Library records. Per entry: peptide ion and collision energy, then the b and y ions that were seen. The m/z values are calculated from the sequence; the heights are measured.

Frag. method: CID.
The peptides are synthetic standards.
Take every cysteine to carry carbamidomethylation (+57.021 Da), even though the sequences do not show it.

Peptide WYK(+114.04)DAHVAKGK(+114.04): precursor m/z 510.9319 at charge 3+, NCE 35
412.7405/1.00 = y7++
591.3229/0.67 = y9++
592.2878/0.39 = b3
707.3148/0.31 = b4
672.8546/0.27 = y10++
616.3777/0.25 = y5
517.3093/0.16 = y4
470.2540/0.14 = y8++
458.2090/0.13 = b6++
377.2219/0.06 = y6++
318.1772/0.05 = y2
350.1499/0.05 = b2
308.6925/0.04 = y5++
446.2722/0.04 = y3
261.1557/0.02 = y1
635.8200/0.02 = b10++
824.4737/0.01 = y7

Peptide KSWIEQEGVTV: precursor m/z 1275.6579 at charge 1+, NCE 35
1057.5312/1.00 = b9
1158.5790/0.57 = b10
901.4414/0.23 = b7
958.4629/0.10 = b8
644.3402/0.09 = b5
772.3988/0.08 = b6
515.2977/0.03 = b4
1060.5310/0.02 = y9
632.3250/0.01 = y6
874.4517/0.01 = y8
1147.5630/0.01 = y10

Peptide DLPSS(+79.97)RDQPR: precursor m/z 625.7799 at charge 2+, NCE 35
568.2664/1.00 = y9++
511.7244/0.31 = y8++
463.1980/0.20 = y7++
400.2303/0.17 = y3
851.3295/0.08 = b7
272.1717/0.07 = y2
979.3881/0.05 = b8
336.1828/0.02 = y5++
736.3026/0.02 = b6
671.3583/0.01 = y5

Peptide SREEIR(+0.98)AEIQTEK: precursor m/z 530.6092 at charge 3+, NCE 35
722.3574/1.00 = b12++
544.8010/0.99 = y9++
502.2256/0.60 = b4
607.3122/0.43 = b10++
657.8361/0.21 = b11++
486.7409/0.17 = b8++
377.2031/0.15 = y3
386.7010/0.07 = b6++
673.8436/0.07 = y11++
373.1830/0.04 = b3
609.3223/0.04 = y10++
615.3097/0.04 = b5
244.1404/0.03 = b2
488.2589/0.03 = y8++
543.2829/0.03 = b9++
276.1554/0.02 = y2
422.2196/0.02 = b7++
253.1345/0.01 = y4++
505.2617/0.01 = y4

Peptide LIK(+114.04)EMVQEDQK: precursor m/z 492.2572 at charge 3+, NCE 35
624.7981/1.00 = y9++
647.2995/0.26 = y5
414.7360/0.14 = b6++
519.2409/0.13 = y4
600.8001/0.10 = b9++
227.1754/0.09 = b2
729.3964/0.07 = b5
324.1534/0.06 = y5++
681.3401/0.06 = y10++
275.1714/0.05 = y2
373.6876/0.05 = y6++
478.7653/0.05 = b7++
828.4648/0.05 = b6
365.2018/0.03 = b5++
390.1983/0.03 = y3
469.3133/0.03 = b3
439.2078/0.02 = y7++
543.2866/0.02 = b8++
598.3559/0.02 = b4
746.3679/0.02 = y6
503.7291/0.01 = y8++
664.8294/0.01 = b10++

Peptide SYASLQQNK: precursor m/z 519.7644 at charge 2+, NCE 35
788.4261/1.00 = y7
717.3890/0.62 = y6
251.1026/0.51 = b2
322.1397/0.28 = b3
394.7167/0.20 = y7++
630.3569/0.18 = y5
389.2143/0.15 = y3
650.3144/0.11 = b6
409.1718/0.09 = b4
261.1557/0.08 = y2
476.2484/0.07 = y8++
778.3730/0.06 = b7
892.4159/0.06 = b8
315.6821/0.01 = y5++

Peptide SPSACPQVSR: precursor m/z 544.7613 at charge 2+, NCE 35
586.3307/1.00 = y5
746.3614/0.56 = y6
501.2453/0.29 = y9++
503.1919/0.29 = b5
904.4305/0.25 = y8
817.3985/0.21 = y7
373.6843/0.17 = y6++
452.7189/0.12 = y8++
262.1510/0.10 = y2
343.1612/0.09 = b4
827.3716/0.09 = b8
185.0921/0.07 = b2
361.2194/0.06 = y3
272.1241/0.04 = b3
914.4036/0.04 = b9
489.2780/0.03 = y4
728.3032/0.03 = b7
175.1190/0.02 = y1
293.6690/0.02 = y5++
409.2029/0.02 = y7++

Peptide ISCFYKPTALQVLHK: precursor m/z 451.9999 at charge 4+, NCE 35
564.6361/1.00 = y14+++
535.6254/0.28 = y13+++
567.8533/0.10 = y10++
722.9192/0.07 = y12++
496.3242/0.05 = y4
397.2558/0.03 = y3
503.8058/0.03 = y9++
624.3828/0.03 = y5
649.3850/0.03 = y11++
201.1234/0.02 = b2
433.2591/0.02 = y11+++
482.2819/0.02 = y12+++
534.7628/0.02 = b9++
553.6290/0.02 = b14+++
671.2858/0.02 = b5
248.6657/0.01 = y4++
284.1717/0.01 = y2

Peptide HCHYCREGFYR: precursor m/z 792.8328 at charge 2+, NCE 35
542.2722/1.00 = y4
1043.3934/0.74 = b7
644.2880/0.64 = y9++
298.0968/0.45 = b2
724.3033/0.45 = y10++
1410.5466/0.34 = b10
671.3148/0.31 = y5
705.7770/0.16 = b10++
758.2498/0.14 = b5
914.3508/0.14 = b6
624.2453/0.12 = b9++
598.2191/0.09 = b4
1150.5099/0.08 = y8
1247.4833/0.08 = b9
485.2507/0.06 = y3
575.7585/0.06 = y8++
827.4158/0.06 = y6
987.4465/0.05 = y7
1287.5687/0.05 = y9
338.1823/0.04 = y2
435.1558/0.04 = b3
550.7111/0.01 = b8++
1100.4149/0.01 = b8

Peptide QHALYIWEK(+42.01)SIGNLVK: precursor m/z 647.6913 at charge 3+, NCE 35
897.9805/1.00 = b15++
530.3297/0.36 = y5
848.4463/0.30 = b14++
730.4457/0.26 = y7
726.3933/0.21 = b6
734.8828/0.15 = b12++
473.3082/0.13 = y4
606.3140/0.13 = b9++
608.3402/0.12 = y10++
900.5513/0.12 = y8
706.3721/0.09 = b11++
450.7793/0.08 = y8++
791.9042/0.08 = b13++
246.1812/0.07 = y2
521.2612/0.07 = b8++
515.3006/0.06 = y9++
912.4727/0.06 = b7
1029.5939/0.06 = y9
1041.5153/0.04 = b8
359.2653/0.03 = y3
456.7400/0.03 = b7++
613.3093/0.03 = b5
643.4138/0.01 = y6
664.8823/0.01 = y11++
746.4139/0.01 = y12++
838.4745/0.01 = y14++

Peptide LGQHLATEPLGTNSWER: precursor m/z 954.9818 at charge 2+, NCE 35
1059.5217/1.00 = y9
1360.6492/0.73 = y12
850.4418/0.50 = b8
1289.6121/0.47 = y11
1188.5643/0.26 = y10
805.8997/0.23 = y14++
1473.7333/0.21 = y13
549.3143/0.20 = b5
620.3515/0.17 = b6
849.3849/0.14 = y7
1060.5786/0.13 = b10
721.3992/0.10 = b7
436.2303/0.06 = b4
691.3158/0.05 = y5
1734.8446/0.04 = b16
577.2729/0.03 = y4
792.3635/0.03 = y6
898.4398/0.03 = y16++
1117.6000/0.03 = b11
490.2408/0.02 = y3
962.4690/0.02 = y8
1218.6477/0.02 = b12
1332.6907/0.02 = b13
1610.7921/0.02 = y14
737.3702/0.01 = y13++
869.9290/0.01 = y15++
1419.7227/0.01 = b14
1605.8020/0.01 = b15